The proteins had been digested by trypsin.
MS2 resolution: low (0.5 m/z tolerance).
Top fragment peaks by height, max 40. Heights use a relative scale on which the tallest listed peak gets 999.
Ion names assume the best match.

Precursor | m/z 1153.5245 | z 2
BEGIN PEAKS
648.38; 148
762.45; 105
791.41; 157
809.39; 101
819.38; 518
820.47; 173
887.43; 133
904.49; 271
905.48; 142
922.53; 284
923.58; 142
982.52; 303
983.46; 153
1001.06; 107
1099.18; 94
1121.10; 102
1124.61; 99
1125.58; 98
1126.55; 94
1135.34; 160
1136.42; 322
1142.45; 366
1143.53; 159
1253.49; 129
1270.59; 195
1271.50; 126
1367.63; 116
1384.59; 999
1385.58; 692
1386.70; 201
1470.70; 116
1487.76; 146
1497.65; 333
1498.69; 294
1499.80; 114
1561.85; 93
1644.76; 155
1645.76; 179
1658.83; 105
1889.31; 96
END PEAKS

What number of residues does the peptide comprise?
A total of 20 residues.

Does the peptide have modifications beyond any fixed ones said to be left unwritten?
Yes, this peptide has carbamidomethylation on C11.

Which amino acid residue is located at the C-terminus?
Lysine, K.

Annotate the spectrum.
648.38	y6
762.45	y7 +N
819.38	y8 +G
982.52	y9 +Y
1142.45	y10 +C(cam)
1270.59	y11 +Q
1384.59	y12 +N
1497.65	y13 +I
1644.76	y14 +F
1001.06	y17²⁺ +LDQ
809.39	b7
922.53	b8 +I
1487.76	b12
1658.83	b14 +GN
1253.49	y11-NH3
1367.63	y12-NH3
791.41	b7-H2O
904.49	b8-H2O
1470.70	b12-NH3
820.47	y8 isotope
923.58	b8 isotope
983.46	y9 isotope
1143.53	y10 isotope
1271.50	y11 isotope
1385.58	y12 isotope
1498.69	y13 isotope
1645.76	y14 isotope

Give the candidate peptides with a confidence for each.
GFTLDQFINQC(cam)YGNTEDVGK [0.99]

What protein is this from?
2-oxoisovalerate dehydrogenase subunit alpha (A0A8W8HNG8), residues 155 to 174 (other genes whose proteins hold it: 2).

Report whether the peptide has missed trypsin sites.
Missed cleavages: none.

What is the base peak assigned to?
The peak at m/z 1384.59 is assigned to y12, which represents the last 12 residues (NQCYGNTEDVGK), charge 1+.

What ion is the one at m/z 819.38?
The ion observed at m/z 819.38 is y8. It represents the last 8 residues (GNTEDVGK), charge 1+.